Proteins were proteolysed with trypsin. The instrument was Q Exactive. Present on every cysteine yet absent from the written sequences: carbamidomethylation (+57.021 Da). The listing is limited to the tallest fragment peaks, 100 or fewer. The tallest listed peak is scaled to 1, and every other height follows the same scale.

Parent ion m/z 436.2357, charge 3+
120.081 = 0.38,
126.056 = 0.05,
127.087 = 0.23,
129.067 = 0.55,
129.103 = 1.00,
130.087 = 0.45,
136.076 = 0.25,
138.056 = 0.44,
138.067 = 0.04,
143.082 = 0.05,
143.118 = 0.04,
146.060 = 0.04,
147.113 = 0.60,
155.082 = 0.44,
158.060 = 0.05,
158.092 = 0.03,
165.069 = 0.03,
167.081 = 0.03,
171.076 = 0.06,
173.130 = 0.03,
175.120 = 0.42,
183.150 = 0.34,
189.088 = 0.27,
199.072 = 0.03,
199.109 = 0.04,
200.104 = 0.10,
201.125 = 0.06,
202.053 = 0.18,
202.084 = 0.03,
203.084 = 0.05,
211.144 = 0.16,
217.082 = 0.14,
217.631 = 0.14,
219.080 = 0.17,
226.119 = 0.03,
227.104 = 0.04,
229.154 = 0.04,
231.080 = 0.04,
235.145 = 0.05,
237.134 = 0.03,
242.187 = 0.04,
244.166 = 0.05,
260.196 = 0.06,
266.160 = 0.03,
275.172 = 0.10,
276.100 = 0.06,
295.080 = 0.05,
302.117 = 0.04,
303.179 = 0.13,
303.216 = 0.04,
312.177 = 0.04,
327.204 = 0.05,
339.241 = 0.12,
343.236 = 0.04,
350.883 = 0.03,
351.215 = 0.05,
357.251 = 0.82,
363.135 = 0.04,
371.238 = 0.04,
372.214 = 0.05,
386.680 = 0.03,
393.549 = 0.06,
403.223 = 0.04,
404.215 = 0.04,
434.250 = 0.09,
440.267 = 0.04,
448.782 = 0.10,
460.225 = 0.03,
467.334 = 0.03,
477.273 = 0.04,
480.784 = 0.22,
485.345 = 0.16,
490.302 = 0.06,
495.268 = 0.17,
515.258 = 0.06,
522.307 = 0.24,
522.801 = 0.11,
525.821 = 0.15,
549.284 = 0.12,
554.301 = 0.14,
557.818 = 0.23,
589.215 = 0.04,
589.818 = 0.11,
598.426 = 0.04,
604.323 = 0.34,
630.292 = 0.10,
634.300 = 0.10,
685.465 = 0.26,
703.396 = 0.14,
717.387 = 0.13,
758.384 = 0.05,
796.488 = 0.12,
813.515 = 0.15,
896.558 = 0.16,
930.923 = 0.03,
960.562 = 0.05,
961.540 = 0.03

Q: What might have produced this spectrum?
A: GAAM(ox)M(ox)QSLKPIK (confident, 99%)

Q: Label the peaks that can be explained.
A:
- 129.067: b2
- 129.103: y1-H2O
- 130.087: y1-NH3
- 147.113: y1
- 200.104: b3
- 242.187: y2-H2O
- 260.196: y2
- 339.241: y3-H2O
- 343.236: y6++
- 357.251: y3
- 363.135: int M(ox)QS
- 393.549: y10+++
- 448.782: y8-CH4SO++
- 467.334: y4-H2O
- 480.784: y8++
- 485.345: y4
- 554.301: y9++
- 557.818: y10-CH4SO++
- 589.818: y10++
- 598.426: y5
- 685.465: y6
- 796.488: y7-NH3
- 813.515: y7
- 896.558: y8-CH4SO
- 960.562: y8